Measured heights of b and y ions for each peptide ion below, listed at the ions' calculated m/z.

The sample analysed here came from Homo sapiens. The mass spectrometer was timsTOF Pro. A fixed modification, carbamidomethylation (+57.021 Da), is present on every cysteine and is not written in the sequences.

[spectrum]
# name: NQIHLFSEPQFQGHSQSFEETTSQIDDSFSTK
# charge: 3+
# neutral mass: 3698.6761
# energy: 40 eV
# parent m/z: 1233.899
m/z;height;Ion
493.2518;19;b4
569.2930;51;y5
606.3358;75;b5
684.3199;61;y6
753.4042;16;b6
1087.4796;100;y19(2+)
1115.9904;36;y20(2+)
1121.5193;41;b19(2+)
1186.0405;16;b20(2+)
1228.5692;57;y11
1236.5643;68;b21(2+)
1366.1095;17;y24(2+)

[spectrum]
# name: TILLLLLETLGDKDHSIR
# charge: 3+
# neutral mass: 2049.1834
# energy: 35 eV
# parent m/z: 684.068
m/z;height;Ion
215.1390;21;b2
288.2030;16;y2
314.1641;16;y5(2+)
328.2231;37;b3
375.2350;16;y3
441.3072;22;b4
464.2358;16;y8(2+)
512.2939;44;y4
520.7778;19;y9(2+)
554.3912;20;b5
571.3016;30;y10(2+)
627.3209;15;y5
635.8229;24;y11(2+)
667.4753;4;b6
692.3650;40;y12(2+)
748.9070;100;y13(2+)
755.4158;25;y6
805.4490;65;y14(2+)
861.9911;48;y15(2+)
870.4428;4;y7
918.5331;75;y16(2+)
927.4643;33;y8
1040.5483;28;y9
1141.5961;17;y10
1270.6385;12;y11
1383.7227;18;y12
1496.8068;4;y13

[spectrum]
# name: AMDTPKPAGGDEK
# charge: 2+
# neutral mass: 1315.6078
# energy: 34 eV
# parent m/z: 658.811
m/z;height;Ion
276.1554;46;y2
318.1118;25;b3
419.1595;12;b4
448.2038;24;y4
576.2624;36;y6
644.3073;60;b6
673.3151;100;y7
741.3600;51;b7
801.4101;44;y8
812.3971;51;b8
869.4186;35;b9
898.4629;62;y9
999.5106;23;y10
1041.4669;32;b11
1114.5375;11;y11

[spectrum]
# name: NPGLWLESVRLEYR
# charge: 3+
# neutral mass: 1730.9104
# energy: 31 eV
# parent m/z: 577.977
m/z;height;Ion
212.1030;100;b2
269.1244;77;b3
338.1823;53;y2
382.2085;40;b4
568.2878;10;b5
633.3537;25;b11(2+)
675.8619;86;y10(2+)
760.9146;84;y12(2+)
779.4066;96;b13(2+)
809.4410;26;y13(2+)
996.5149;58;b9